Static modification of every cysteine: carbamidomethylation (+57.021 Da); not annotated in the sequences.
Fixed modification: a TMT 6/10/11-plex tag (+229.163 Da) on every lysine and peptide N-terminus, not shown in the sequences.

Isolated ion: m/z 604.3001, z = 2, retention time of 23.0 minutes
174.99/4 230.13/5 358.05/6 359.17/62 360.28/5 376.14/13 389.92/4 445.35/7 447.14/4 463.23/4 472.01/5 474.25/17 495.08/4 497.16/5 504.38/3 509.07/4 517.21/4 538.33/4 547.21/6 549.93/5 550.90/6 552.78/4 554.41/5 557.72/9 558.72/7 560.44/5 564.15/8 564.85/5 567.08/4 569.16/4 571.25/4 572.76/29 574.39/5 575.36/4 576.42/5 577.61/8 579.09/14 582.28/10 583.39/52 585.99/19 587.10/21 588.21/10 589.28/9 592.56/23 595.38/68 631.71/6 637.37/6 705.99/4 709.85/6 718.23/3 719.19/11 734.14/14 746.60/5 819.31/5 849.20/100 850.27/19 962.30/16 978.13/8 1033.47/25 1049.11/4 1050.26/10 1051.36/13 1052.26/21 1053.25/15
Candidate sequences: {"GASCEDIAR": 0.99}
Modified residues: only the fixed ones | Elemental formula: C45[13C]4H83N14[15N]O18S | Monoisotopic mass: 1206.5866 Da | Share of listed intensity explained: 44% | From protein: Dihydrolipoyl dehydrogenase, mitochondrial (Dld, O08749) | Taxon: Mus musculus | Precursor neutral mass: 1206.586 Da | Cleavage: one end was not made by the enzyme
Identified fragments: 174.99 y1, 358.05 b2, 359.17 y3, 360.28 y3 13C, 445.35 b3, 474.25 y4, 587.10 b4-H2O, 588.21 b4-H2O 13C, 595.38 prec-H2O^2, 734.14 b5, 849.20 b6, 962.30 b7, 1033.47 b8

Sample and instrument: In terms of species, the sample is from Mus musculus. Experimental condition: material: jejunal tissue. Cleavage enzyme: trypsin. Acquired on Orbitrap Fusion Lumos with CID. Fragment masses are of low resolution, good to about 0.5 m/z.